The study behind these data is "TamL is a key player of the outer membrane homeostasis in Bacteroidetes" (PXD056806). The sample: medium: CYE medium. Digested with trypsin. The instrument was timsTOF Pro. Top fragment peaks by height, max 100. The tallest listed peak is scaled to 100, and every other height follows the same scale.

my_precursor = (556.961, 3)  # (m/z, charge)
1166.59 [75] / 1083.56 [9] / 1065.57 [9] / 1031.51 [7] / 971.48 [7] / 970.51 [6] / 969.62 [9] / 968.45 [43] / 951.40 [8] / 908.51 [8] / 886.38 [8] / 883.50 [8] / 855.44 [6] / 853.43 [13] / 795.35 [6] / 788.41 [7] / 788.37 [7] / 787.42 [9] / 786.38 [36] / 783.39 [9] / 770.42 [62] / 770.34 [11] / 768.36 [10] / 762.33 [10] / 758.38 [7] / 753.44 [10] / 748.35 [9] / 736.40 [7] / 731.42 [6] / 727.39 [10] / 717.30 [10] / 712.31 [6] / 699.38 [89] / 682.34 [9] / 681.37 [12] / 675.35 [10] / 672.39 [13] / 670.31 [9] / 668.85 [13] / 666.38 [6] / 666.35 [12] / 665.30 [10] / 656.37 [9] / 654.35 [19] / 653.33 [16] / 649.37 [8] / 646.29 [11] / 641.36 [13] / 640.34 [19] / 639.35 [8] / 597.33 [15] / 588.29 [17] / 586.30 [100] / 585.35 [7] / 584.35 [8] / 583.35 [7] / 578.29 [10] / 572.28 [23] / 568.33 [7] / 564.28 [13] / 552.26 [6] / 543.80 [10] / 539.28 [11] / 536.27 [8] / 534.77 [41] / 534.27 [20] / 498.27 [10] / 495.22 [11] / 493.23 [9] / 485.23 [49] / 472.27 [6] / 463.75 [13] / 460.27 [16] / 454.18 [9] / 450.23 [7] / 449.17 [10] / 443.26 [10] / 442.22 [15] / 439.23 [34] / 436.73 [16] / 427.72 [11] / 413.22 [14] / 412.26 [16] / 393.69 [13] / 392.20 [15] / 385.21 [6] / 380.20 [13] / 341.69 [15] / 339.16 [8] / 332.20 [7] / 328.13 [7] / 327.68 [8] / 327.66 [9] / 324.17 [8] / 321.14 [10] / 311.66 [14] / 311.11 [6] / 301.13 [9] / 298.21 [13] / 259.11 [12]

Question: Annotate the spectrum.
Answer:
mz,ion
439.23,y3 +TYR
586.30,y4 +F
699.38,y5 +L
770.42,y6 +A
883.50,y7 +I
727.39,y13++
786.38,b8
393.69,b8++
450.23,b9++ +I
970.51,b10 +A
1083.56,b11 +L
666.35,b13++ +FT
681.37,y5-H2O
682.34,y5-NH3
321.14,b7-NH3++
768.36,b8-H2O
1065.57,b11-H2O
758.38,a8
298.21,internal IAL

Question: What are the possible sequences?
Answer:
1. NTGKAEGQIALFTYR | firm

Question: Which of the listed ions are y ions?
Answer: y3, y4, y5, y6, y7 and y13.

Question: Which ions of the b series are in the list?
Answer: b8, b9, b10, b11 and b13.

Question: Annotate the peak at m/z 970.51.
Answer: m/z 970.51 is identified as b10, representing the first 10 residues (NTGKAEGQIA), charge 1+.